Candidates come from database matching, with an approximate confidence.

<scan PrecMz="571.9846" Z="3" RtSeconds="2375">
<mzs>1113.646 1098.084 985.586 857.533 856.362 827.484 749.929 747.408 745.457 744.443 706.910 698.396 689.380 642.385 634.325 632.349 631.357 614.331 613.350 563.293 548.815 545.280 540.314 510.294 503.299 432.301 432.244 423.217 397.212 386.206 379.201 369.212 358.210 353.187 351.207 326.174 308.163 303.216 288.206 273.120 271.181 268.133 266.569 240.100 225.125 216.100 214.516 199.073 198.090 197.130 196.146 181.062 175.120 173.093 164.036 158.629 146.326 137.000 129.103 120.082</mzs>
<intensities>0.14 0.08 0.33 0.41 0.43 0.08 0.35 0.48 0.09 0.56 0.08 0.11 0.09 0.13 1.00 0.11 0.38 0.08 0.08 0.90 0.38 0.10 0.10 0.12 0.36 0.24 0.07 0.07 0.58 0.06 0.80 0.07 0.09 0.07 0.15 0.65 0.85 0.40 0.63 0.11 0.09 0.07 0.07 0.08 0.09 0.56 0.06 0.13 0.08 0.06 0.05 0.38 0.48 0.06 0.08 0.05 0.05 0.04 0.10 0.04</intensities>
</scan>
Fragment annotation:
175.120  y1
198.090  b2-H2O
199.073  b2-NH3
216.100  b2
273.120  internal SQG
303.216  y2
386.206  internal SQGI
503.299  y4
548.815  y9-NH3++
613.350  y5-H2O
614.331  y5-NH3
631.357  y5
642.385  y11++
744.443  y6
749.929  y13++
857.533  y7
985.586  y8
1113.646  y9
Peptide call: SQSQGIQQLLQAEKR
Reliability: 99%
PTMs: none | Chemical formula: C71H124N24O25 | Calculated mass: 1712.9169 Da | Precursor mass error: +8.8 ppm | Bond coverage: 10 of 14 | Observed mass: 1712.932 Da

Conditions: Taxonomy: Homo sapiens. Note that fragmentation was by HCD.